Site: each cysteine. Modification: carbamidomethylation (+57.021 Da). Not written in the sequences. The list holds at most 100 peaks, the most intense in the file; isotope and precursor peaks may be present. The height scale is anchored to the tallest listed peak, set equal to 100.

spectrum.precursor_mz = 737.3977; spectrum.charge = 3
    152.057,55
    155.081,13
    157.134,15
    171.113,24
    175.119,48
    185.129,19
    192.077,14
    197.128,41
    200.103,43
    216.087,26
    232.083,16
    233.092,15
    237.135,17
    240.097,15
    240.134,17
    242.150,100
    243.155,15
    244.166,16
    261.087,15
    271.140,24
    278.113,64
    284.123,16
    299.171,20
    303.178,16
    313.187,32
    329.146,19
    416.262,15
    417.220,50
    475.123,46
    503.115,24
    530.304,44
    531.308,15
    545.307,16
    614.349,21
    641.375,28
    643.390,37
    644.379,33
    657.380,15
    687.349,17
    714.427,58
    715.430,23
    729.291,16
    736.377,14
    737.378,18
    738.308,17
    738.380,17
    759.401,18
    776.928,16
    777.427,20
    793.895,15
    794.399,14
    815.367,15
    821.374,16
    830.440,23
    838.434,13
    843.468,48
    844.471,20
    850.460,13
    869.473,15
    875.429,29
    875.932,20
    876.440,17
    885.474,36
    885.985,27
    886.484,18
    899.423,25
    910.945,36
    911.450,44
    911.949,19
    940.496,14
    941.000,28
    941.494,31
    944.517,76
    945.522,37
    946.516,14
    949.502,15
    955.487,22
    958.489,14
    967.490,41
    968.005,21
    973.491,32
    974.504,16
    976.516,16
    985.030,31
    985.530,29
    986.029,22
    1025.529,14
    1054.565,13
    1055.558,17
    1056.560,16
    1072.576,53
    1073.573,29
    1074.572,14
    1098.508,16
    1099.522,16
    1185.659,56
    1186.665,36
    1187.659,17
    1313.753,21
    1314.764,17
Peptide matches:
  AAVAQAEQQKLQTEALLNQR - 99%
Modifications: none
Molecular formula: C93H160N30O32
Precursor mass error: -4.6 ppm
Intensity explained: 53%
Backbone bonds with an ion: 14 of 19
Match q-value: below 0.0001
Protein match: Multidrug resistance protein MdtA-like barrel-sandwich hybrid domain-containing protein (SPO0111, Q5LWQ4)
Protein positions: 119-138
Measured neutral mass: 2209.171 Da
Order not shown by the fragments: A1-V3, A6-Q9
Ion assignments:
  157.134 internal AL-CO
  171.113 internal AV
  175.119 y1
  185.129 internal AL
  200.103 internal AQ
  242.150 b3
  243.155 b3 M+1
  271.140 internal AQA
  299.171 internal VAQ
  303.178 y2
  313.187 b4
  329.146 internal QAE
  417.220 y3
  530.304 y4
  531.308 y4 M+1
  643.390 y5
  657.380 y11^2
  714.427 y6
  715.430 y6 M+1
  776.928 y13-NH3^2
  777.427 y13-NH3^2 M+1
  843.468 y7
  844.471 y7 M+1
  885.474 y15^2
  940.496 y16-H2O^2
  941.000 y16-NH3^2
  941.494 y16-NH3^2 M+1
  944.517 y8
  945.522 y8 M+1
  949.502 y16^2
  976.516 y17-NH3^2
  985.030 y17^2
  985.530 y17^2 M+1
  986.029 y17^2 M+2
  1025.529 b10
  1054.565 y9-H2O
  1055.558 y9-NH3
  1056.560 y9-NH3 M+1
  1072.576 y9
  1073.573 y9 M+1
  1074.572 y9 M+2
  1185.659 y10
  1186.665 y10 M+1
  1187.659 y10 M+2
  1313.753 y11
  1314.764 y11 M+1

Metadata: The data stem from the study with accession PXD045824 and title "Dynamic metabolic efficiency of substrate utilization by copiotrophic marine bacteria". The study's record names Alteromonas macleodii and Ruegeria pomeroyi DSS-3. Sample details: strain: DSS-3; material: cells; medium: glucose + acetate. Peptides were generated by digestion with trypsin. The peptides were measured on Orbitrap Fusion.